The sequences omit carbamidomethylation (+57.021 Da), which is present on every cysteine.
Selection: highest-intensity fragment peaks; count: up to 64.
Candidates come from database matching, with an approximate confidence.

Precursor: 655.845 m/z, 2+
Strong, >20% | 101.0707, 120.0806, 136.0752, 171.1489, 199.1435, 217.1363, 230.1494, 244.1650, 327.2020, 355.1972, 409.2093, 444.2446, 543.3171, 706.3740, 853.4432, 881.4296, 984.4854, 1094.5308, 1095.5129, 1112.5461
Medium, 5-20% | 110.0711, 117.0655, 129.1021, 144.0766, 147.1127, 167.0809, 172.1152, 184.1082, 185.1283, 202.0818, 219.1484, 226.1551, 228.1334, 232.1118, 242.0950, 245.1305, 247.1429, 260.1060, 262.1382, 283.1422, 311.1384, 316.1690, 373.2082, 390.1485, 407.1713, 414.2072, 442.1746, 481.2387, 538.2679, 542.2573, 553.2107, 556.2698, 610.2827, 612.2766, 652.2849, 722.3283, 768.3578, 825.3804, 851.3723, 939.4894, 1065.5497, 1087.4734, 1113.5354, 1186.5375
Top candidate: VVQMFYVAEPK
Confidence: secure, 99%
Alternative assignments: none in contention
Mods: none; Molecular formula: C62H95N13O16S; Calculated mass: 1309.6740 Da; Intensity explained: 62%; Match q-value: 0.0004
Peak identities: 171.1489 a2, 244.1650 y2, 984.4854 y8, 853.4432 y7, 1094.5308 y9-18, 327.2020 b3, 706.3740 y6, 199.1435 b2, 543.3171 y5, 444.2446 y4, 120.0806 F immonium, 101.0707 Q immonium, 355.1972 y3-18, 136.0752 Y immonium, 1112.5461 y9, 1095.5129 y9-17, 147.1127 y1, 228.1334 internal VQ, 129.1021 y1-18, 226.1551 y2-18, 407.1713 internal QMF, 283.1422 internal FY-28, 373.2082 y3, 260.1060 internal QM, 232.1118 internal QM-28, 311.1384 internal FY

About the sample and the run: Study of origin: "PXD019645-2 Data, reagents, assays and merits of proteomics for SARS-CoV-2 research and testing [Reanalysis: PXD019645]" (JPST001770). Proteins were cut into peptides with trypsin. Instrument of acquisition: Orbitrap Fusion Lumos.